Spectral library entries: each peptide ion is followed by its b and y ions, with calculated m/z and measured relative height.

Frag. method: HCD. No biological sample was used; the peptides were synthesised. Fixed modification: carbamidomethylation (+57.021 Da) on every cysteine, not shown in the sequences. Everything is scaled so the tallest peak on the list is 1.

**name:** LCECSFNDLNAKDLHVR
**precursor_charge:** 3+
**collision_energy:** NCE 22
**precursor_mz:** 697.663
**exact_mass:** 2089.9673
mz,I(rel),Ion
175.119,0.012,y1
274.122,0.327,b2
403.165,0.106,b3
476.770,0.019,y8++
524.330,0.013,y4
533.312,0.041,y9++
563.195,0.015,b4
590.825,0.011,y10++
647.847,0.062,y11++
721.381,0.090,y12++
764.897,0.207,y13++
784.329,0.012,b13++
844.912,0.371,y14++
909.434,1.000,y15++
952.532,0.011,y8
989.449,0.102,y16++

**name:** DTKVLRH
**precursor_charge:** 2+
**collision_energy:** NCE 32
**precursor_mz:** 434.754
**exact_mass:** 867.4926
mz,I(rel),Ion
156.077,1.000,y1
217.082,0.067,b2
312.178,0.110,y2
326.716,0.210,y5++
377.240,0.311,y6++
425.262,0.394,y3
524.330,0.804,y4
652.425,0.271,y5
713.430,0.097,b6

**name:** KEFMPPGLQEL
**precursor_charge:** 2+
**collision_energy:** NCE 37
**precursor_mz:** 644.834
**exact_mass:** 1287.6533
mz,I(rel),Ion
132.102,0.385,y1
258.145,0.286,b2
261.145,0.039,y2
405.213,0.104,b3
536.254,0.477,b4
633.307,0.148,b5
656.361,0.255,y6
730.359,0.029,b6
753.414,1.000,y7
787.381,0.516,b7
900.465,0.305,b8
1028.523,0.115,b9
1157.566,0.038,b10

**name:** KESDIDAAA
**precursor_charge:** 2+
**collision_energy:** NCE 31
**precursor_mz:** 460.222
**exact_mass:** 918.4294
mz,I(rel),Ion
161.092,0.368,y2
258.145,0.107,b2
460.204,0.219,b4
573.288,0.368,b5
688.315,1.000,b6
759.352,0.836,b7
830.389,0.223,b8